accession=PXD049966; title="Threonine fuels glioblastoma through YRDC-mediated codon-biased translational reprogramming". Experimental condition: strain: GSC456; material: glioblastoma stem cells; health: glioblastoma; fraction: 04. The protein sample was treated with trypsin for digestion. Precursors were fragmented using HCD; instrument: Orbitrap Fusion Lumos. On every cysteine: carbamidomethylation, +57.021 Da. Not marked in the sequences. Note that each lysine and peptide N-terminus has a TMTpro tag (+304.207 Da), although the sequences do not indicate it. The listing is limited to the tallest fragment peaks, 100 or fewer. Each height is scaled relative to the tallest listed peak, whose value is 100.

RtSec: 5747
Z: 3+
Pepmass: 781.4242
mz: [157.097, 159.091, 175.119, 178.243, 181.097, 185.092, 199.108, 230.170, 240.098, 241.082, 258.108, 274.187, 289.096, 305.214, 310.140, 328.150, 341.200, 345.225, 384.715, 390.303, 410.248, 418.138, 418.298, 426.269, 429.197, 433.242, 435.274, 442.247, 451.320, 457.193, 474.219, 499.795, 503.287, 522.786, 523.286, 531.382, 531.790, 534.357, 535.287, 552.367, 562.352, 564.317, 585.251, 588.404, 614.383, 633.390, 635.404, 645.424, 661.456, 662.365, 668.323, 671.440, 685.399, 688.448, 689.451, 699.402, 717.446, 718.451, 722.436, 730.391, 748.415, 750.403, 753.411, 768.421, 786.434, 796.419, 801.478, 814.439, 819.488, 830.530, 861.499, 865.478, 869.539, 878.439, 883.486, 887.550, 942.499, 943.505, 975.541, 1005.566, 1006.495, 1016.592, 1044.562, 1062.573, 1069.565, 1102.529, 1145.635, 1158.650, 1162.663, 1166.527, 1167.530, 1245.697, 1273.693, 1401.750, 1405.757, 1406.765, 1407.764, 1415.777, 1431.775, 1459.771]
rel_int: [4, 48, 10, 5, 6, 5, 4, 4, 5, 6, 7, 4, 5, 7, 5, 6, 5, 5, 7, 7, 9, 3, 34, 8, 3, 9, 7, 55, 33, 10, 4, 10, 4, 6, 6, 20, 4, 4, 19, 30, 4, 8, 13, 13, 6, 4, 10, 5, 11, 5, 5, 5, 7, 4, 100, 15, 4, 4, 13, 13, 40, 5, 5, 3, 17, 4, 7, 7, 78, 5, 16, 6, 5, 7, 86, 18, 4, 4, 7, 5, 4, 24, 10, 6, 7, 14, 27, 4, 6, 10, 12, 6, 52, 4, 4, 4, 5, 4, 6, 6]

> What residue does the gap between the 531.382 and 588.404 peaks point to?
A residue mass of 57.021, that of glycine (G), matches the observed gap of 57.022.

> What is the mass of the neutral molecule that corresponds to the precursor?
The calculation (m/z − 1.00728) × 3 returns 2341.251 Da.

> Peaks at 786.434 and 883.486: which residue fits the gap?
A gap of 97.052 fits proline (P), residue mass 97.053.

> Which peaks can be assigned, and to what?
  451.320 y1
  552.367 y2
  699.402 y3
  786.434 y4
  883.486 y5
  442.247 y5++
  1069.565 y6
  535.287 y6++
  418.298 b1
  531.382 b2
  588.404 b3
  689.451 b4
  887.550 b6
  1016.592 b7
  1145.635 b8
  1273.693 b9
  1459.771 b10
  534.357 y2-H2O
  635.404 y3-CH4SO
  341.200 y3-H2O++
  722.436 y4-CH4SO
  768.421 y4-H2O
  384.715 y4-H2O++
  819.488 y5-CH4SO
  865.478 y5-H2O
  410.248 y5-CH4SO++
  433.242 y5-H2O++
  1005.566 y6-CH4SO
  503.287 y6-CH4SO++
  671.440 b4-H2O
  869.539 b6-H2O
  390.303 a1
  661.456 a4
  1245.697 a9
  1431.775 a10
  157.097 int(PS-CO)
  181.097 int(TP-H2O)
  185.092 int(PS)
  199.108 int(TP)
  240.098 int(EQ-H2O)
  258.108 int(EQ)
  310.140 int(PTE-H2O)
  328.150 int(PTE)
  429.197 int(TPTE)
  457.193 int(PTEE)
  585.251 int(PTEEQ)
  159.091 immonium W
  305.214 cleaved tag

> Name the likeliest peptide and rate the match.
{"LLGTPTEEQWPSM(ox)TK": 0.99}

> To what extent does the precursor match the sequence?
Calc. m/z 781.4234, error +1.0 ppm.

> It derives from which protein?
Cyclin-dependent kinase 5 (CDK5, Q00535), residues 218 to 232.

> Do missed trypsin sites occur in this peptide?
None.